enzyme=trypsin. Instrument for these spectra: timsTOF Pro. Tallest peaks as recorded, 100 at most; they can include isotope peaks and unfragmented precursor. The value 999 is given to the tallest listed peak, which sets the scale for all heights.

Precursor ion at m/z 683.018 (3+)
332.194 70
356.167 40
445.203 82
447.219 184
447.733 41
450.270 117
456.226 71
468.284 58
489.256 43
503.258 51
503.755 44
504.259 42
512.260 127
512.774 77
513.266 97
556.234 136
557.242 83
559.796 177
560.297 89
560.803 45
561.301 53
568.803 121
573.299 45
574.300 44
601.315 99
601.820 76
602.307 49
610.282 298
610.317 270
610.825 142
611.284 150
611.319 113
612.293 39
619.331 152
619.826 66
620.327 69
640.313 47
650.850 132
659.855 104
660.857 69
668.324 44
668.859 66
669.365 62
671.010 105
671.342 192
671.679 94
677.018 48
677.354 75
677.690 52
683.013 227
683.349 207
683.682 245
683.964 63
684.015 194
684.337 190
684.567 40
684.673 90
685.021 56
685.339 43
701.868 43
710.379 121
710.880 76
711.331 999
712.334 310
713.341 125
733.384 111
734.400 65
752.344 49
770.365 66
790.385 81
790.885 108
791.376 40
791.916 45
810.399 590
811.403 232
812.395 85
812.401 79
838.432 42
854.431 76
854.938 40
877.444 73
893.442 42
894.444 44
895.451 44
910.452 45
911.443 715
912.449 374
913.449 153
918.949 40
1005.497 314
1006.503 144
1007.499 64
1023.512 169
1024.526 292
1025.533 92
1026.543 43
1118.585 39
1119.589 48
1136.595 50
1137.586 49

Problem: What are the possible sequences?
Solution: EPIKPGESGQITVTYN(deam)GAGK
Match probability: 0.99

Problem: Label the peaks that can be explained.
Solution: 332.194 -> y4, 356.167 -> y7^2, 447.219 -> y5, 450.270 -> b4-H2O, 456.226 -> y9^2, 468.284 -> b4, 503.258 -> b10-H2O^2, 503.755 -> b10-H2O^2+i, 504.259 -> b10-H2O^2+2i, 512.260 -> b10^2, 512.774 -> y10^2, 556.234 -> int PGESGQ, 557.242 -> int PGESGQ+i, 559.796 -> b11-H2O^2, 560.297 -> b11-H2O^2+i, 560.803 -> b11-H2O^2+2i, 561.301 -> b11-H2O^2+3i, 568.803 -> b11^2, 610.282 -> y6, 610.317 -> b12-H2O^2, 611.284 -> y6+i, 619.331 -> b12^2, 640.313 -> y13-NH3^2, 659.855 -> b13-H2O^2, 668.859 -> b13^2, 669.365 -> b13^2+i, 677.018 -> parent-H2O^3, 677.354 -> parent-H2O^3+i, 677.690 -> parent-H2O^3+2i, 683.013 -> parent^3, 683.349 -> parent^3+i, 683.682 -> parent^3+2i, 684.015 -> parent^3+3i, 710.379 -> b14-H2O^2, 710.880 -> b14-H2O^2+i, 711.331 -> y7, 712.334 -> y7+i, 713.341 -> y7+2i, 733.384 -> b7-H2O, 790.385 -> y16^2, 790.885 -> y16^2+i, 791.916 -> b15-H2O^2, 810.399 -> y8, 811.403 -> y8+i, 812.401 -> y8+2i, 854.431 -> y17^2, 854.938 -> y17^2+i, 877.444 -> b9-H2O, 893.442 -> y9-H2O, 894.444 -> y9-H2O+i, 895.451 -> y9-H2O+2i, 911.443 -> y9, 912.449 -> y9+i, 913.449 -> y9+2i, 1005.497 -> b10-H2O, 1006.503 -> b10-H2O+i, 1007.499 -> b10-H2O+2i, 1023.512 -> b10, 1024.526 -> y10, 1025.533 -> y10+i, 1026.543 -> y10+2i, 1118.585 -> b11-H2O, 1119.589 -> b11-H2O+i, 1136.595 -> b11

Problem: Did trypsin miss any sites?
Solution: No missed cleavages.

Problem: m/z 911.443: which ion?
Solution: m/z 911.443 is y9: the last 9 residues (TVTYNGAGK), charge 1+.

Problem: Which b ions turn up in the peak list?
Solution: b4, b10, b11, b12 and b13.

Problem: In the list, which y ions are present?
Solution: y4, y5, y6, y7, y8, y9, y10, y16 and y17.